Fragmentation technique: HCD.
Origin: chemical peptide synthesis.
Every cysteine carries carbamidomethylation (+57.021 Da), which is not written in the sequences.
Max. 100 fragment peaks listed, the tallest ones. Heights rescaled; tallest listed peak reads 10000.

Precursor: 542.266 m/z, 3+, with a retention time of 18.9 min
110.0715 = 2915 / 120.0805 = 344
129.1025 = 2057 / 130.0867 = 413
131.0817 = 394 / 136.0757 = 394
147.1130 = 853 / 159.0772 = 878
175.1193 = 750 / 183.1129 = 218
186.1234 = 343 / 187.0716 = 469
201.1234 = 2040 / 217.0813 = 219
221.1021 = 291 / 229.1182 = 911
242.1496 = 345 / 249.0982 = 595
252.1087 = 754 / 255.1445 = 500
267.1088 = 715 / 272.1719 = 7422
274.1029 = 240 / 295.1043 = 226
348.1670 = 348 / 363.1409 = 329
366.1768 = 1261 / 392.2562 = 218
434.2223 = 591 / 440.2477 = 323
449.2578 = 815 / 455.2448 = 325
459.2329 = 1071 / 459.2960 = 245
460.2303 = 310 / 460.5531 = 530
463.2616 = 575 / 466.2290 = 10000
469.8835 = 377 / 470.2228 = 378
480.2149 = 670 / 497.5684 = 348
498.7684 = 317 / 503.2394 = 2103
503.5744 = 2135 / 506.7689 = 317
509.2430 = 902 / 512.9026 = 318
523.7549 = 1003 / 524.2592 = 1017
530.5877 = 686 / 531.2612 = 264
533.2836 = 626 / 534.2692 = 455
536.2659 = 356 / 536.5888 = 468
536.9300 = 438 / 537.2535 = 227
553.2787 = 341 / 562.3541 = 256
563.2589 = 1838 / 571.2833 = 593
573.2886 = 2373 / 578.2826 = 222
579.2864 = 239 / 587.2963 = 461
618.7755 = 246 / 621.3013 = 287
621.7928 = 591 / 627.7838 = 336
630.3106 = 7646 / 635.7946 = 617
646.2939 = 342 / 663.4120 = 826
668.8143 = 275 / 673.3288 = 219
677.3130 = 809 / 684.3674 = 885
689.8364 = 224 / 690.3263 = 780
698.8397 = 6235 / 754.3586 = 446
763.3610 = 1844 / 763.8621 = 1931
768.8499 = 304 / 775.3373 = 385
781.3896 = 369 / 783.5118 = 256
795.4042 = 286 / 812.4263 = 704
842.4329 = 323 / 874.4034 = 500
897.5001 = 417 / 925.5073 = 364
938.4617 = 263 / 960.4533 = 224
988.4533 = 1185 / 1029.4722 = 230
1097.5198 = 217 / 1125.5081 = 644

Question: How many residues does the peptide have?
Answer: It has 13 residues.

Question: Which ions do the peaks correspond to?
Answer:
175.1193	y1 +R
272.1719	y2 +P
587.2963	y4 +WE
459.2329	y7²⁺ +SSR
523.7549	y8²⁺ +E
573.2886	y9²⁺ +V
630.3106	y10²⁺ +N
698.8397	y11²⁺ +H
466.2290	y11³⁺
763.3610	y12²⁺ +E
509.2430	y12³⁺
229.1182	b2 +VE
366.1768	b3 +H
579.2864	b5 +NV
677.3130	b11²⁺
255.1445	y2-NH3
1029.4722	y8-NH3
621.3013	y10-H2O²⁺
621.7928	y10-NH3²⁺
689.8364	y11-H2O²⁺
754.3586	y12-H2O²⁺
348.1670	b3-H2O
690.3263	b6-H2O
201.1234	a2
536.2659	parent-H2O³⁺
536.5888	parent-NH3³⁺
217.0813	int. ES
249.0982	int. EH-H2O
252.1087	int. HN
267.1088	int. EH
110.0715	H immonium
524.2592	y8²⁺ M+1
763.8621	y12²⁺ M+1

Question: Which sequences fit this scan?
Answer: VEHNVESSRWEPR 99%